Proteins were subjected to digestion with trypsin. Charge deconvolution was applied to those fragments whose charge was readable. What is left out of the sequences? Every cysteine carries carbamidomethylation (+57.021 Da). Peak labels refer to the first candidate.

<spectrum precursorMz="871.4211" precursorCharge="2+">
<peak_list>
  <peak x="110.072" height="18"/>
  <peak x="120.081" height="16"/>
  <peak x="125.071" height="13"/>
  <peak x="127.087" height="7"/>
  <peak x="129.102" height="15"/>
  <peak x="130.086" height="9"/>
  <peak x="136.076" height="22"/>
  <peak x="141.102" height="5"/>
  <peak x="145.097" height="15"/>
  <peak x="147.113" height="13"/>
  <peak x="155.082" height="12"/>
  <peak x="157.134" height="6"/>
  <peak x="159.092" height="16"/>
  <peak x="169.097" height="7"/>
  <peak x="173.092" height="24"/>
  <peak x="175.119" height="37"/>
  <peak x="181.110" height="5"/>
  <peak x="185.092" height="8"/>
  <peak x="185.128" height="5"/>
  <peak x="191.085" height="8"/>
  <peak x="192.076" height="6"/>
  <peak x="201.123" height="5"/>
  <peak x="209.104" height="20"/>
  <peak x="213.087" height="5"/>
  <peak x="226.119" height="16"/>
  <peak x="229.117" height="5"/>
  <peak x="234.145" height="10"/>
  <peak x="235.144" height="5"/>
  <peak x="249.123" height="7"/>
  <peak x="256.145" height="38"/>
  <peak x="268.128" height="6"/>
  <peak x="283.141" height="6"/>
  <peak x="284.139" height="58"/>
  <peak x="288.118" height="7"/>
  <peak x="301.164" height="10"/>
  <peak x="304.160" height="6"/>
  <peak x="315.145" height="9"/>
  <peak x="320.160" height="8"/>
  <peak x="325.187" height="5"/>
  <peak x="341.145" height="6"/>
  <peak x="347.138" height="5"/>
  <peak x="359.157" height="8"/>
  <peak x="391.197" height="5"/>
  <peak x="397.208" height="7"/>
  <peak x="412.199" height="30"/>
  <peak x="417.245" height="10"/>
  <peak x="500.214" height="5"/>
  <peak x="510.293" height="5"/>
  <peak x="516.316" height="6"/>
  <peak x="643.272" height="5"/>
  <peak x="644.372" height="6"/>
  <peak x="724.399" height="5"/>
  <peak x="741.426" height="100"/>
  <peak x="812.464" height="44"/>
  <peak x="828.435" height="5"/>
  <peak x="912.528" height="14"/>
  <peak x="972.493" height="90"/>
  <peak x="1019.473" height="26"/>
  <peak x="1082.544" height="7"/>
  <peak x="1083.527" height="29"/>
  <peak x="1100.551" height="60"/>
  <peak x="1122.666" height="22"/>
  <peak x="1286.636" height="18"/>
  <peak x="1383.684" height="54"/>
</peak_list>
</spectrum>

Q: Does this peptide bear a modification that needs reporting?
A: None to report.

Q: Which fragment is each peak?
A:
| m/z | ion |
|---|---|
| 175.119 | y_1 +R |
| 304.160 | y_2 +E |
| 417.245 | y_3 +L |
| 516.316 | y_4 +V |
| 644.372 | y_6 +GA |
| 741.426 | y_7 +P |
| 812.464 | y_8 +A |
| 972.493 | y_9 +C |
| 1100.551 | y_10 +Q |
| 1286.636 | y_11 +W |
| 1383.684 | y_12 +P |
| 173.092 | b_2 +AT |
| 359.157 | b_4 +AD |
| 724.399 | y_7-NH3 |
| 1082.544 | y_10-H2O |
| 1083.527 | y_10-NH3 |
| 155.082 | b_2-H2O |
| 226.119 | b_3-H2O |
| 341.145 | b_4-H2O |
| 145.097 | a_2 |
| 141.102 | internal-AP-CO |
| 169.097 | internal-AP |
| 185.092 | internal-DP-CO |
| 213.087 | internal-DP |
| 256.145 | internal-PW-CO |
| 284.139 | internal-PW |
| 288.118 | internal-TAD |
| 315.145 | internal-WQ |
| 325.187 | internal-PGAV |
| 412.199 | internal-PWQ |
| 159.092 | imm W |

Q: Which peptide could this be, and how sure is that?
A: ATADPWQCAPGAVLER
P(correct): 99%

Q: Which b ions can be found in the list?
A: b2 and b4.

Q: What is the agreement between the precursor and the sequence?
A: Using the theoretical m/z of 871.4200, one obtains an error of +1.3 ppm.

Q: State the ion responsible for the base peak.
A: m/z 741.426 is due to y_7, that is, the last 7 residues (PGAVLER), charge 1+.

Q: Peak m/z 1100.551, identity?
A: Ion y_10 is the peak at m/z 1100.551: the last 10 residues (QCAPGAVLER), charge 1+.